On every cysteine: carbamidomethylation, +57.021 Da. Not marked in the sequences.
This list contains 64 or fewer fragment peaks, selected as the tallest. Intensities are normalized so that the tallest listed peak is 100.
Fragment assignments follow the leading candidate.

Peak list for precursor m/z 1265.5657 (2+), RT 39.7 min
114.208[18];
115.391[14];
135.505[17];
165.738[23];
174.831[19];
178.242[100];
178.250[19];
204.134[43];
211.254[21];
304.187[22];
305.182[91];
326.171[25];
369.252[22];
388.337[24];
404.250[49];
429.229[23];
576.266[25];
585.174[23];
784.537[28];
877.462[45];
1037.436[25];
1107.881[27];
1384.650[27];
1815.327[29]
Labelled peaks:
| m/z | ion |
|---|---|
| 204.13 | y2 |
| 305.18 | y3 |
| 326.17 | b3-H2O |
| 404.25 | y4 |
| 576.27 | b5-H2O |
| 877.46 | y9 |
| 1384.65 | y13 |
Shortlist:
* ELTYSYNM[Oxidation]QYNETTGSDIVTGK (0.60)
Precursor neutral mass: 2529.117 Da

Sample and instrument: Sample species: Prevotella intermedia ATCC 25611 = DSM 20706. The sample: strain: ATCC 25611; medium: brain-heart infusion and tryptic soy broth with hemin, vitamin K and cysteine; time: 24 h growth. The protease here was trypsin. Tandem mass spectra were obtained on Orbitrap Fusion Lumos by means of HCD fragmentation.